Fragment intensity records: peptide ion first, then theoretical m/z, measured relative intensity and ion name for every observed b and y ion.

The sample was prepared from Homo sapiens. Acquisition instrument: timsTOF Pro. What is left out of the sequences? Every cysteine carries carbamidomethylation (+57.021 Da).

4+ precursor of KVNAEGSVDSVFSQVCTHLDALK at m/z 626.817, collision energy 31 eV
342.214 53 b3
393.211 30 b8^2
413.251 28 b4
446.261 30 y4
450.725 49 b9^2
528.779 66 y9^2
542.293 32 b5
559.345 30 y5
599.315 28 b6
636.324 69 y11^2
686.347 30 b7
696.404 21 y6
709.858 28 y12^2
785.415 56 b8
797.452 31 y7
860.422 38 y15^2
900.442 75 b9
957.482 100 y8
973.457 33 b18^2
987.474 39 b10
1056.551 39 y9
1184.609 33 y10
1271.641 43 y11

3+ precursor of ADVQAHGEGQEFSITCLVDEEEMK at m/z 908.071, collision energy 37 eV
278.153 47 y2
407.196 35 y3
485.235 12 b5
536.238 53 y4
561.744 85 b11^2
576.749 54 y9^2
622.294 47 b6
627.273 100 y10^2
635.278 82 b12^2
665.281 18 y5
678.794 93 b13^2
683.815 77 y11^2
727.331 70 y12^2
735.336 34 b14^2
780.308 38 y6
785.860 58 b15^2
808.358 62 b8
865.387 38 y14^2
865.876 77 b16^2
879.376 67 y7
922.418 56 b17^2
992.461 34 y8
993.438 33 b10
1122.481 7 b11
1152.491 84 y9
1253.539 72 y10
1269.549 48 b12
1356.582 29 b13
1366.623 21 y11
1453.655 56 y12
1469.666 54 b14

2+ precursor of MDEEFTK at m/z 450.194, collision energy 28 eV
248.160 84 y2
376.117 67 b3
395.229 51 y3
524.271 29 y4
653.314 76 y5
768.341 100 y6

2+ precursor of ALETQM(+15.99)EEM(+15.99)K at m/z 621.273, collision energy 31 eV
552.233 82 y4
699.269 100 y5
827.327 64 y6
928.375 65 y7
1057.418 63 y8
1170.502 84 y9

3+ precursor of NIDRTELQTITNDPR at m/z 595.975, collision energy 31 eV
272.172 5 y2
387.199 38 y3
499.262 48 b4
501.242 97 y4
536.275 68 b9^2
602.289 100 y5
715.373 77 y6
729.353 88 b6
779.895 53 y13^2
816.421 52 y7
842.437 70 b7
944.480 51 y8
970.495 39 b8
1071.543 40 b9

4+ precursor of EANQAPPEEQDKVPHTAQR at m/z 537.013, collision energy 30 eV
355.191 88 y6^2
514.226 79 b5
611.278 7 b6
612.321 56 y5
709.374 100 y6
719.358 43 y12^2
767.884 59 y13^2
808.442 8 y7
851.929 72 y15^2
936.537 49 y8
1008.498 55 y18^2

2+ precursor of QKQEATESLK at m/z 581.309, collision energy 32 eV
347.229 100 y3
476.271 53 y4
577.319 79 y5
648.356 62 y6
777.399 72 y7
905.457 62 y8

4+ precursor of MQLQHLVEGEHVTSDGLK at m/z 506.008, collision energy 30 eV
260.106 5 b2
260.197 42 y2
317.218 83 y3
432.245 45 y4
490.255 28 b8^2
501.249 78 b4
519.277 47 y5
521.762 52 y10^2
583.287 65 b10^2
586.283 67 y11^2
620.325 100 y6
635.817 48 y12^2
638.308 47 b5
651.817 48 b11^2
692.359 52 y13^2
719.393 52 y7
751.392 21 b6
856.452 25 y8
985.495 31 y9
1042.516 13 y10
1165.567 27 b10
1270.627 16 y12

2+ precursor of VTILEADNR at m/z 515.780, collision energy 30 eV
289.162 45 y2
404.189 28 y3
475.226 32 y4
604.269 43 y5
717.353 100 y6
830.437 43 y7
931.484 35 y8

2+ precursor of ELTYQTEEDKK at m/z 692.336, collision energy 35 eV
275.208 32 y2
519.277 35 y4
648.320 22 y5
749.368 100 y6
877.426 28 y7
1040.490 32 y8
1141.537 17 y9

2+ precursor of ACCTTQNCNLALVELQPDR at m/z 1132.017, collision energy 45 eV
387.199 82 y3
515.257 70 y4
757.384 56 y6
856.452 100 y7
969.536 45 y8
1040.573 50 y9
1110.376 45 b9
1153.658 62 y10
1427.731 75 y12
1541.774 32 y13

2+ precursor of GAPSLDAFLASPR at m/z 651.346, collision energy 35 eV
430.241 54 y4
541.262 53 b6
543.325 56 y5
690.393 45 y6
761.430 33 y7
876.457 100 y8
989.541 44 y9
1076.573 22 y10

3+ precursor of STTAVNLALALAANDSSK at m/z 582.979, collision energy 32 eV
436.204 80 y4
460.240 100 b5
550.247 96 y5
574.283 55 b6
587.327 50 y12^2
621.284 62 y6
687.367 73 b7
692.321 98 y7
758.404 59 b8
805.405 62 y8
871.488 27 b9
876.442 96 y9
989.526 44 y10
1060.563 30 y11
1513.786 7 b16

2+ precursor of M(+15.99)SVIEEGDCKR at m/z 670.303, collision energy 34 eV
334.143 66 b3
447.227 54 b4
463.245 39 y3
635.293 66 y5
705.312 39 b6
764.336 100 y6
893.378 26 y7
1006.462 30 y8
1105.531 48 y9
1192.563 5 y10